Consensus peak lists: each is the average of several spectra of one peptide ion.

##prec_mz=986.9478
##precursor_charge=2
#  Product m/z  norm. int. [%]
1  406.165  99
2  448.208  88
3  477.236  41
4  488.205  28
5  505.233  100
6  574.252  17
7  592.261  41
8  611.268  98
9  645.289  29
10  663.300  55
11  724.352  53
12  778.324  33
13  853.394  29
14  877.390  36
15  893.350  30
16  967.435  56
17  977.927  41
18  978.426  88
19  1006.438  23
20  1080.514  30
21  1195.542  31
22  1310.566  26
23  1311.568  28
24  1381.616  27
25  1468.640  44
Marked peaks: y4 = 448.208 | y5 +Y = 611.268 | y6 +L = 724.352 | y7 +E = 853.394 | y8 +N = 967.435 | y9 +L = 1080.514 | y10 +D = 1195.542 | y11 +D = 1310.566 | y13 +SA = 1468.640 | b4 = 406.165 | b5 +V = 505.233 | b6 +S = 592.261 | b7 +A = 663.300 | b8 +D = 778.324 | b9 +D = 893.350 | b10 +L = 1006.438 | b5-NH3 = 488.205 | b6-H2O = 574.252 | b7-H2O = 645.289 | a5 = 477.236 | precursor-H2O^2 = 977.927 | precursor-NH3^2 = 978.426 | y11+i = 1311.568
Candidate: YGGQVSADDLNELYGESR
Estimated probability: 0.99
Modifications: none | Intensity explained: 95% | Backbone bonds with an ion: 11 of 17

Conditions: Sample organism: Zea mays. Spectra were acquired by CID fragmentation.